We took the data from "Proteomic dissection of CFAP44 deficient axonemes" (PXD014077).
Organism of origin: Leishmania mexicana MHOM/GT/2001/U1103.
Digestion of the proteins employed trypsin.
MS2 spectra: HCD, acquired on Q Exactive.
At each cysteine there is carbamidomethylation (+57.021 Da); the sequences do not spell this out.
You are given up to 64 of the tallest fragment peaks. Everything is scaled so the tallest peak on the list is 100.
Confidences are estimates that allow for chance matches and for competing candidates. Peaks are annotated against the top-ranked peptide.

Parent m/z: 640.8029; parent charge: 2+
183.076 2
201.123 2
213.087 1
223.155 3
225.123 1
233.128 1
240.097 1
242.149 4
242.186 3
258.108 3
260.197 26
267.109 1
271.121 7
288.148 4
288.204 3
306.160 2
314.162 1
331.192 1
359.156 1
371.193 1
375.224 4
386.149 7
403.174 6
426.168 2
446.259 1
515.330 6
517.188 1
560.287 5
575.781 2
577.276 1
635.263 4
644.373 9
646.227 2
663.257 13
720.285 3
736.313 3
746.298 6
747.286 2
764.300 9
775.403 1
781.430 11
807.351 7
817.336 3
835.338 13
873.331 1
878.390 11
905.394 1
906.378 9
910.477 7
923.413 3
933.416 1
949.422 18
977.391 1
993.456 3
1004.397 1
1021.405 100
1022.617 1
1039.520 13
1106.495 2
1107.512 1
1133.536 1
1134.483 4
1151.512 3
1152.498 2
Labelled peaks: 260.197 y(2)+, 375.224 y(3)+, 446.259 y(4)+, 993.456 y(9)+, 288.148 b(2)+, 403.174 b(3)+, 663.257 b(5)+, 764.300 b(6)+, 835.338 b(7)+, 906.378 b(8)+, 1021.405 b(9)+, 1134.483 b(10)+, 242.186 y(2)-H2O+, 271.121 b(2)-NH3+, 386.149 b(3)-NH3+, 517.188 b(4)-NH3+, 646.227 b(5)-NH3+, 746.298 b(6)-H2O+, 747.286 b(6)-NH3+, 817.336 b(7)-H2O+, 635.263 a(5)+, 736.313 a(6)+, 807.351 a(7)+, 1106.495 a(10)+, 258.108 int(AAD), 359.156 int(TAAD), 371.193 int(AADL)
Leading candidate: MRDMETAADLK - confident, 99%
Chemical formula: C51H89N15O19S2
Theoretical neutral mass: 1279.5901 Da
Bonds covered: 8 of 10
Source protein: ATP-dependent Clp protease subunit, heat shock protein 100 (HSP100) (LMXM_08_29_1270, E9ALU6)
Protein's organism: Leishmania mexicana
Observed mass: 1279.591 Da
Order taken from the database: M1-R2, M4-E5